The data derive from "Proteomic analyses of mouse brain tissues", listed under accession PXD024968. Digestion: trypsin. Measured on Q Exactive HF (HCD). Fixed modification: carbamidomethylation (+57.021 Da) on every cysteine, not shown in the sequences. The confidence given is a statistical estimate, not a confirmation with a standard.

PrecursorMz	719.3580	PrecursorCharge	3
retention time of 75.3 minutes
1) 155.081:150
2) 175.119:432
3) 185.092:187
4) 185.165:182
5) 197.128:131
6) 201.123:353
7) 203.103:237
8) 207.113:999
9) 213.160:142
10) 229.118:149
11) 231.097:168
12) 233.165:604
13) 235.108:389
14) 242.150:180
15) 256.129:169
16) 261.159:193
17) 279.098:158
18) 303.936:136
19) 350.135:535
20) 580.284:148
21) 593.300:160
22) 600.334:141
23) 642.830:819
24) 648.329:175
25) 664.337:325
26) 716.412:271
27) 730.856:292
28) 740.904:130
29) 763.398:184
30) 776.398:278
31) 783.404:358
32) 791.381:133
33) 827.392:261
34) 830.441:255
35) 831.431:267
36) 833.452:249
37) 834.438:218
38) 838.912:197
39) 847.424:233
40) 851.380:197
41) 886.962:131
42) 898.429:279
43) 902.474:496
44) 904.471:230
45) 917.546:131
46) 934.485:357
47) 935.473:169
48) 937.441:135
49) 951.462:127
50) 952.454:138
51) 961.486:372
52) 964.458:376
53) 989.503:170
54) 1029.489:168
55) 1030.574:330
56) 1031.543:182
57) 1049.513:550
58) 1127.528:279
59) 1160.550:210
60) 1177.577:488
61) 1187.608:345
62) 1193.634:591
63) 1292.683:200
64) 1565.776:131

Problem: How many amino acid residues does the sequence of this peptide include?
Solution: It contains 18 residues.

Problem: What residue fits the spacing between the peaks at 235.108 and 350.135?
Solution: The gap comes to 115.027. The residue that fits is aspartate (D), residue mass 115.027.

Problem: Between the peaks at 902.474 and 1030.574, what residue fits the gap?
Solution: With a residue mass of 128.095, lysine (K) matches the gap of 128.100.

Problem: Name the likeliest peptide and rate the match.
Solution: AYDLQSDAVYKADLEWLR, probability 99%

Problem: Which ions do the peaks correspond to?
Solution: 175.119 -> y(1) +R, 716.412 -> y(5), 831.431 -> y(6) +D, 902.474 -> y(7) +A, 1030.574 -> y(8) +K, 1193.634 -> y(9) +Y, 1292.683 -> y(10) +V, 1565.776 -> y(13) +SDA, 783.404 -> y(13)++, 847.424 -> y(14)++ +Q, 961.486 -> y(16)++ +DL, 235.108 -> b(2) +AY, 350.135 -> b(3) +D, 838.912 -> y(14)-NH3++, 207.113 -> a(2)

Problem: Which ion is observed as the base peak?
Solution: The m/z 207.113 peak is a(2), meaning the first 2 residues (AY), charge 1+, minus CO.

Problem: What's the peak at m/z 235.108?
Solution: The ion observed at m/z 235.108 is b(2). It represents the first 2 residues (AY), charge 1+.